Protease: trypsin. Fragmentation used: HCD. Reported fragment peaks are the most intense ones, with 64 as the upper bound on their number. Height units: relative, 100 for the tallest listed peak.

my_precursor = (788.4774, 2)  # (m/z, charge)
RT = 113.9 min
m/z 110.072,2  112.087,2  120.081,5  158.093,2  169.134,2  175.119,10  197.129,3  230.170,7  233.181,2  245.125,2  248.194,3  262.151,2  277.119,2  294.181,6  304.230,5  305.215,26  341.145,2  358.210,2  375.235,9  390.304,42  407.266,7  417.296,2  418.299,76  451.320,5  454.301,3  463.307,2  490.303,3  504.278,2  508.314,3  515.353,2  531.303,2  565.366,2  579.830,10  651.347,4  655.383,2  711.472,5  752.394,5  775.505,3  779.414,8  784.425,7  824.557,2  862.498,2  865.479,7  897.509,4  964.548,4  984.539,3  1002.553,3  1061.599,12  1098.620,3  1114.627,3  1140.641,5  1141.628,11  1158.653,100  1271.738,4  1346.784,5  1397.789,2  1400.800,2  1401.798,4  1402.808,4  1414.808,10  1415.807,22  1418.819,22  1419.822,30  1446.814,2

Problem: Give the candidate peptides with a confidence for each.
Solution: [+304.2071]-LPPVLTFELSR [0.99]

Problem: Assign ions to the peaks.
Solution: 1158.653: y10; 418.299: b1; 390.304: a1; 305.215: whole tag; 1061.599: y9; 1141.628: y10-NH3; 175.119: y1; 579.830: y10++; 375.235: y3; 407.266: internal-PPVL; 865.479: y7; 294.181: internal-PPV; 120.081: Imm-F; 752.394: y6; 711.472: b4; 1140.641: y10-H2O; 651.347: y5; 964.548: y8; 508.314: internal-PPVLT; 197.129: internal-PV; 169.134: internal-PV-CO; 245.125: y2-NH3; 824.557: b5; 655.383: internal-PPVLTF; 504.278: y4; 158.093: y1-NH3; 515.353: b2; 262.151: y2; 531.303: y9++; 358.210: y3-NH3; 112.087: Imm-R-NH3; 277.119: internal-FE

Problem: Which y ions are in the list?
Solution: y1, y2, y3, y4, y5, y6, y7, y8, y9 and y10.

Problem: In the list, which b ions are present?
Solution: b1, b2, b4 and b5.

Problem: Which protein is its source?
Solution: Ubiquitin carboxyl-terminal hydrolase 28 (USP28, Q96RU2, Homo sapiens), residues 359 to 369; number of other genes with the same peptide: 1.